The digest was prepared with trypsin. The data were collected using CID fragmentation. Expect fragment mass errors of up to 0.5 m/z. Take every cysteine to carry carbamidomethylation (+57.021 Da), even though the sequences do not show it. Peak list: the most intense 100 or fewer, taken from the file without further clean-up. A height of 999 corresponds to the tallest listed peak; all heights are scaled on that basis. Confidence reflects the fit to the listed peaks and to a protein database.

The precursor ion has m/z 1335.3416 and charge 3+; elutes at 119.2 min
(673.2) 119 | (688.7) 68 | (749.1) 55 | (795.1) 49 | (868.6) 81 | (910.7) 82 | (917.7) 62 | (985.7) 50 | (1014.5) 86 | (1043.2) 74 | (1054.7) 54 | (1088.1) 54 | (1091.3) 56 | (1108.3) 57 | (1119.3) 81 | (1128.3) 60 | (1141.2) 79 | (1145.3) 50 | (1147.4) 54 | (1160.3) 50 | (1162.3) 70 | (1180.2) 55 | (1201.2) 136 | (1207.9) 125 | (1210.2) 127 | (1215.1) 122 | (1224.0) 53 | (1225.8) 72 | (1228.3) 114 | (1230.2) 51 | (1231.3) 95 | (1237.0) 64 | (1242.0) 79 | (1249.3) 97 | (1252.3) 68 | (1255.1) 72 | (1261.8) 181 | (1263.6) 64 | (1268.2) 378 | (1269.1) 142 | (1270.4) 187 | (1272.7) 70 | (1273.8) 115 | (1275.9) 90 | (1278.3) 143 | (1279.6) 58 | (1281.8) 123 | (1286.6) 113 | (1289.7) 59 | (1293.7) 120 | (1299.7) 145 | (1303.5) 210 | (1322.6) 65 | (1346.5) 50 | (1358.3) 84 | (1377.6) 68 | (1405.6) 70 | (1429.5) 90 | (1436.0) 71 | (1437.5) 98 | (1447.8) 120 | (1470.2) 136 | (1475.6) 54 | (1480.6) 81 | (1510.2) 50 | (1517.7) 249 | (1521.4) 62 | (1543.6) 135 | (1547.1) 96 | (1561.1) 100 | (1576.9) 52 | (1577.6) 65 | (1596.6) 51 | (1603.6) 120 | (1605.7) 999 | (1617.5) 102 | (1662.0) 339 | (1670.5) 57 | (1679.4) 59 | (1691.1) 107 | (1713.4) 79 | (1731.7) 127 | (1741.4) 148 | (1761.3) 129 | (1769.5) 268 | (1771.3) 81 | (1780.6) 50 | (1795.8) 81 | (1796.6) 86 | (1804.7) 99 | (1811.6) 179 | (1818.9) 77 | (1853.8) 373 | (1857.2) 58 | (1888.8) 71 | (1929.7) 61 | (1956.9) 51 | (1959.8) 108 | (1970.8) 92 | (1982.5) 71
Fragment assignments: y11+ 1322.6, y15+ 1818.9, y20++ 1201.2, y25++ 1436.0, y28++ +PIE 1605.7, y29++ +L 1662.0, y31++ +SA 1741.4, y32++ +G 1769.5, y34++ +PA 1853.8, b31++ 1547.1, b37++ 1929.7, b15-H2O+ 1272.7, b26-H2O++ or y35+++ 1268.2
Leading candidate: GSGPPAGSALPIEGVILSLQDLIGYFEPPSEELQHEEK (high, 90%)
Chemical formula: C180H279N43O60; Theoretical neutral mass: 4003.0102 Da; Matched intensity: 28%; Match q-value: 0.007; Order taken from the database: G1-P4, P5-A6, S8-A9, P11-E13, G14-S18, L19-I23, G24-E27, P28-E31, E32-E37